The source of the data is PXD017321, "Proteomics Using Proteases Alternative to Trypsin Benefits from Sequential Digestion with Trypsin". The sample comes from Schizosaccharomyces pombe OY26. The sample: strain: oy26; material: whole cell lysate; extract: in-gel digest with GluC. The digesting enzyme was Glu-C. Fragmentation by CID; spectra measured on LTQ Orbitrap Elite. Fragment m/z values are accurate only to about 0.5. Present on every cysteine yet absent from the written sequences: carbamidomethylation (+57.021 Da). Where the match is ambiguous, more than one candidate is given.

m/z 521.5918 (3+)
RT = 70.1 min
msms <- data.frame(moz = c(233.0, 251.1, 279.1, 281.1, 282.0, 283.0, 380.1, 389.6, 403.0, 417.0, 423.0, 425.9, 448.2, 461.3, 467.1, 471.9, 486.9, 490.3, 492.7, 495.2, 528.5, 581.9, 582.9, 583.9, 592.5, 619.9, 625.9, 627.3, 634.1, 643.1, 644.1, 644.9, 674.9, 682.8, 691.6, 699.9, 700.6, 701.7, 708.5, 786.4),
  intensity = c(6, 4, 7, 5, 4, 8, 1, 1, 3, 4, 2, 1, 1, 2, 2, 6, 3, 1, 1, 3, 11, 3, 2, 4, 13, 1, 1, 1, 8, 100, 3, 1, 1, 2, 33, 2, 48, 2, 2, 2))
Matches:
1) YDTQLRAFRTYE, near certain
Chemical formula: C70H103N19O22; Calculated monoisotopic mass: 1561.7525 Da; Mass error: +0.7 ppm; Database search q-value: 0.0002; Neutral mass: 1561.754 Da; Residues the ladder does not order: R6-E12
Identified fragments: 251.1 a2, 279.1 b2, 471.9 y7^2, 528.5 y8^2, 592.5 y9^2, 634.1 y10-18^2, 643.1 y10^2, 691.6 y11-18^2, 700.6 y11^2